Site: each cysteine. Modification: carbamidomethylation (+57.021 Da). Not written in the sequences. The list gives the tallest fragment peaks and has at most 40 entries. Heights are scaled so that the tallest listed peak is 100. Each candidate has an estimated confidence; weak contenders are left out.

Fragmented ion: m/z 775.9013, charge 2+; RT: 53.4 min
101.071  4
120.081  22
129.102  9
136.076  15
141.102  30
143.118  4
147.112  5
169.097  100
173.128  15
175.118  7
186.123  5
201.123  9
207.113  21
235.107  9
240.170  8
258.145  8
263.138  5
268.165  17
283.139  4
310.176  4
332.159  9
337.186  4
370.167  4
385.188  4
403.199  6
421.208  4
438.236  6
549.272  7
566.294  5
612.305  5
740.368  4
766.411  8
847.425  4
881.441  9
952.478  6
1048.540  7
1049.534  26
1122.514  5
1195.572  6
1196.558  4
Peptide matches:
- SFPAVPAN(deam)SLQQYK, probability 0.90
PTMs: deamidation on N8; Formula: C71H107N17O22; Calculated monoisotopic mass: 1549.7777 Da; Backbone bonds with an ion: 11 of 13; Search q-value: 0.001; Protein: Vitellogenin-1 (Yp1, P02843); Protein's organism: Drosophila melanogaster; Measured neutral mass: 1549.788 Da; Residues whose order the peaks leave open: S1-F2, S9-L10
Fragment matches:
ion	m/z
y9	1049.534
immonium F	120.081
a2	207.113
int PAV	268.165
immonium Y	136.076
y1-H2O	129.102
b3	332.159
b2	235.107
y7	881.441
y6	766.411
y4-NH3	549.272
y8	952.478
b4	403.199
y3	438.236
y1	147.112
y4	566.294
y3-NH3	421.208
b4-H2O	385.188
immonium Q	101.071
y2	310.176

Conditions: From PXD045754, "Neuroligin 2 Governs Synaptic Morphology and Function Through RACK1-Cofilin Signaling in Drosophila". In terms of species, the sample is from Drosophila melanogaster. The study asks how Drosophila Neuroligin 2 (DNlg2) controls F-actin assembly at the neuromuscular junction. Mass spectrometry was used to find DNlg2-interacting proteins. One experiment used GFP-Trap pull-down of EGFP-tagged DNlg2 against a GFP-only control. The other used GST pull-downs of the extracellular and intracellular DNlg2 fragments incubated with adult fly head lysate. Pull-down of protein complexes from Drosophila adult head lysates with GFP-Trap agarose or GST antibody plus Protein A/G agarose; trypsin digestion; LC-MS/MS on Q Exactive; searched against UniProt Drosophila proteins. The sample: extract: affinity pull-down. Peptides were generated by digestion with trypsin. Spectra were acquired by HCD fragmentation; the instrument was Q Exactive.